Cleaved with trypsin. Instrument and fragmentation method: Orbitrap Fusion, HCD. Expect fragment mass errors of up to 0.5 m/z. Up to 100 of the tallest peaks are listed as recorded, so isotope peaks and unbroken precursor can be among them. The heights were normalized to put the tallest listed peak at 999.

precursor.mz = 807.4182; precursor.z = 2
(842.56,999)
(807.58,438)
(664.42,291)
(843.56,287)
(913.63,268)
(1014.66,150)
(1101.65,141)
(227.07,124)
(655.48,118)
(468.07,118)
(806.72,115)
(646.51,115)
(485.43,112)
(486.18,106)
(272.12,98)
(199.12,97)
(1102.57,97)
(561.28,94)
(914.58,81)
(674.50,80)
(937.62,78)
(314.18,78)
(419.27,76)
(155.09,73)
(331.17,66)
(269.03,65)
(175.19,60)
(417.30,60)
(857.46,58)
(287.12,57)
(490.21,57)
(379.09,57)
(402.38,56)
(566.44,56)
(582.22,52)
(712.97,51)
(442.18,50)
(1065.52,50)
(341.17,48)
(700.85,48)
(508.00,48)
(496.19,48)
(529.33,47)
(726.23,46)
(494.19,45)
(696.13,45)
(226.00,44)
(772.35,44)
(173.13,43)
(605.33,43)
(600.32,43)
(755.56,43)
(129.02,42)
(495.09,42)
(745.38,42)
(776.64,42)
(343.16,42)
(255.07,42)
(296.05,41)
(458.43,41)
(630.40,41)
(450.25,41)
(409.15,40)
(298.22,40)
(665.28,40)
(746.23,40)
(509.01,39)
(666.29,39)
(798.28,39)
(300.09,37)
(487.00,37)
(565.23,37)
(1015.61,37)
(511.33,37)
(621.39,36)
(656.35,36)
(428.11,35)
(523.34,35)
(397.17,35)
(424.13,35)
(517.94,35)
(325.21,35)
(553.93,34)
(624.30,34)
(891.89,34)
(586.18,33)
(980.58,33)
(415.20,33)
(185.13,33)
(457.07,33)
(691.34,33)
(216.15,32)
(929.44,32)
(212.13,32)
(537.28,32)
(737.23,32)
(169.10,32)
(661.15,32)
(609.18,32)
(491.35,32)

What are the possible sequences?
* ATNPESTAPALAAFPR - 0.99

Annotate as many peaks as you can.
842.56 [y8]; 664.42 [y13++]; 843.56 [y8 13C]; 913.63 [y9]; 1014.66 [y10]; 1101.65 [y11]; 655.48 [y13-H2O++]; 485.43 [a5]; 272.12 [y2]; 1102.57 [y11 13C]; 561.28 [y5]; 914.58 [y9 13C]; 674.50 [y6]; 419.27 [y3]; 155.09 [b2-H2O]; 175.19 [y1]; 287.12 [b3]; 582.22 [b6-H2O]; 496.19 [b5-NH3]; 772.35 [b8]; 173.13 [b2]; 600.32 [b6]; 1015.61 [y10 13C]

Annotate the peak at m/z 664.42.
The signal at m/z 664.42 is annotated y13++: the last 13 residues (PESTAPALAAFPR), charge 2+.